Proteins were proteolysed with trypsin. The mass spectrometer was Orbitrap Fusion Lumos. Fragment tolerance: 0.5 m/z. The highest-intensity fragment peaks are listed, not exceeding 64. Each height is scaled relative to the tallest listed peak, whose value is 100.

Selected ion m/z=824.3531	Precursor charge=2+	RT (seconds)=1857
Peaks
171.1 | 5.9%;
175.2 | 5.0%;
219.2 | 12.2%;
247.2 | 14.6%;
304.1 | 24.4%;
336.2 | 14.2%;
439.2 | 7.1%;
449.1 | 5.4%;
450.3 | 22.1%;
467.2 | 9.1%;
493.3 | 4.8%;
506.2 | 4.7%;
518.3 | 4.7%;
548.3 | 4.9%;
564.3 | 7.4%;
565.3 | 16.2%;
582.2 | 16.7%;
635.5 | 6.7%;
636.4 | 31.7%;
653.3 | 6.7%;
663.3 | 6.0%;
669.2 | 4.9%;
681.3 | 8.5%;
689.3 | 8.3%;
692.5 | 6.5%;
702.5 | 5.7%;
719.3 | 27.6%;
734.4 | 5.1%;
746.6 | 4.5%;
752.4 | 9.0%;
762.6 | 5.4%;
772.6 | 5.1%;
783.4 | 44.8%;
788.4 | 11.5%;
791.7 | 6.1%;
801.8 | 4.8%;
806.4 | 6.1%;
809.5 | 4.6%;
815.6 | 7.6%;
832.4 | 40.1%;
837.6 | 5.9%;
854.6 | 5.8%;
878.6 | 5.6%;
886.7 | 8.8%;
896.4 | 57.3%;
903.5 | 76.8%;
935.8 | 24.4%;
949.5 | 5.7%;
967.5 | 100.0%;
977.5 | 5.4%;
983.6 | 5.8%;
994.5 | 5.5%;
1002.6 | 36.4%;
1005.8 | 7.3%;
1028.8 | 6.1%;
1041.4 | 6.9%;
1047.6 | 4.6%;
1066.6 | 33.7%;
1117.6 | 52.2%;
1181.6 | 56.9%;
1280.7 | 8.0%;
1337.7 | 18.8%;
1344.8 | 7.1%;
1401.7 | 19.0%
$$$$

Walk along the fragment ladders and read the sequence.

At charge 2+, a precursor m/z of 824.3531 gives a neutral mass of 1646.692 Da.

y ladder, starting at 19.018 for water plus a proton, read from the C-terminus:
y1 175.2: +156.2 = R
y ion 450.3: +275.1 = perhaps C(+57.02) + D, or F + K/Q, or K/Q + M(+15.99) (order unknown)
y ion 565.3: +115.0 = D
y ion 636.4: +71.1 = A
y ion 783.4: +147.0 = a mass that would fit F, or M(+15.99)
y ion 896.4: +113.0 = L/I
y ion 967.5: +71.1 = A
y ion 1066.6: +99.1 = V
y ion 1181.6: +115.0 = D
y ion 1344.8: +163.2 = Y
y ion 1401.7: +56.9 = G
What is left from the last y ion to MH+: 246.0 = perhaps D + M, or F + V, or M(+15.99) + V (order unknown)

Reading from the N-terminal end, the b series starts at a proton (1.007):
b2 247.2: +246.2 = perhaps D + M, or F + V, or M(+15.99) + V (order unknown)
b3 304.1: +56.9 = G
b4 467.2: +163.1 = Y
b5 582.2: +115.0 = D
b6 681.3: +99.1 = V
b7 752.4: +71.1 = A

Result: <gap 246.2>GYDVAL<gap 147.0>AD<gap 275.1>R, incomplete where a mass is shown. Leu and Ile weigh the same, so both are written L.

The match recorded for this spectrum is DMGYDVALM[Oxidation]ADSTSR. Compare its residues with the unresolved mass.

DM accounts for the 246.2 gap (calc. 246.067).
M[Oxidation] accounts for the 147.0 gap (calc. 147.035).
STS accounts for the 275.1 gap (calc. 275.112).
Whole peptide: calculated 1646.692 Da, measured 1646.692.

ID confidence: very strong, 99%
Peak assignments:
* 175.2 = y(1)+
* 219.2 = a(2)+
* 247.2 = b(2)+
* 304.1 = b(3)+
* 439.2 = a(4)+
* 450.3 = y(4)+
* 467.2 = b(4)+
* 548.3 = y(5)-NH3+
* 564.3 = b(5)-H2O+
* 565.3 = y(5)+
* 582.2 = b(5)+
* 636.4 = y(6)+
* 653.3 = a(6)+
* 663.3 = b(6)-H2O+
* 681.3 = b(6)+
* 734.4 = b(7)-H2O+
* 752.4 = b(7)+
* 783.4 = y(7)+
* 815.6 = p-H2O++
* 878.6 = y(8)-H2O+
* 896.4 = y(8)+
* 949.5 = y(9)-H2O+
* 967.5 = y(9)+
* 994.5 = b(9)-H2O+
* 1066.6 = y(10)+
* 1181.6 = y(11)+
* 1344.8 = y(12)+
* 1401.7 = y(13)+